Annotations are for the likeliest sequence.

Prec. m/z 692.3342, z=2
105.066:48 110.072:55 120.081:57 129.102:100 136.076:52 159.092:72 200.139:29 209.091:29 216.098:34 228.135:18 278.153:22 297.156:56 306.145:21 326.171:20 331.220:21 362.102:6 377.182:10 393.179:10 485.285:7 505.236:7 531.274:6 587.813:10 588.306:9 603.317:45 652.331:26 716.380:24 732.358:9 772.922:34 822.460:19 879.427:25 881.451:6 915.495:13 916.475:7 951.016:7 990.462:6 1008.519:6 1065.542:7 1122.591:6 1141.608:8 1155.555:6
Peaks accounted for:
- y2+ +MK, 278.153
- y3+ +D, 393.179
- y5+ +PL, 603.317
- y6+ +E, 732.358
- y7+ +F, 879.427
- b2+ +[-17.0265]-QP, 209.091
- b3+ +P, 306.145
- b4+ +A, 377.182
- b5+ +Q, 505.236
- y1-H2O+, 129.102
- y8-NH3+, 990.462
- int(PAQ), 297.156
- int(PLD), 326.171
- F immonium, 120.081
Interpretation: [-17.0265]-QPPAQFEPLDMK - 0.99
Formula: C63H94N14O19S
Calculated monoisotopic mass: 1382.6540 Da
Error: -0.1 ppm
Intensity explained: 44%
Protein match: DNA replication licensing factor MCM7 (Mcm7, Q61881)
Organism: Mus musculus

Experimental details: The sample was taken from Mus musculus. Conditions of this sample: material: nuclear extract; extract: GFP-trap immunoprecipitate. The protease here was trypsin. Mass spectrometer Q Exactive HF-X, fragmentation HCD.